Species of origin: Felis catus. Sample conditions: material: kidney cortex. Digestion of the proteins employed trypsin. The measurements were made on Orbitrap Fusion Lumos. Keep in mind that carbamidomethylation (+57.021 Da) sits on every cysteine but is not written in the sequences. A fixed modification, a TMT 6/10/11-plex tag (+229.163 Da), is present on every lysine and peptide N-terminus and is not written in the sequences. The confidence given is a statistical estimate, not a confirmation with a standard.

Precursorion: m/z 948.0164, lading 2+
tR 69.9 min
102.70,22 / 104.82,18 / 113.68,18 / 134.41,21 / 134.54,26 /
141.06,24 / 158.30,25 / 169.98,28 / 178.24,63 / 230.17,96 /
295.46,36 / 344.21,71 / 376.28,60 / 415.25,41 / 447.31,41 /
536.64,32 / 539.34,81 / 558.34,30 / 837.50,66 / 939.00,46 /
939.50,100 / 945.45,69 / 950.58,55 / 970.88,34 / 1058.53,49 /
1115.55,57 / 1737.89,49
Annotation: 376.28 y1 +K, 539.34 y2 +Y, 837.50 y5 +GIQ, 950.58 y6 +L, 344.21 b1 +N, 415.25 b2 +A, 945.45 b7, 1058.53 b8 +L, 1115.55 b9 +G, 939.00 p-H2O(2+), 939.50 p-NH3(2+), 230.17 cleaved tag
Candidate: NAGTEQDLGIQYK (confidence 99%)
Formula: C77[13C]8H137N19[15N]2O27 | Monoisotopic mass: 1894.0202 Da | Mass error: -1.0 ppm | Matched intensity: 63% | Cleavages seen: 7 of 12 | From protein: Catenin alpha 1 (CTNNA1, A0ABI7ZCV9) | Protein positions: 166-178 | Species: Felis catus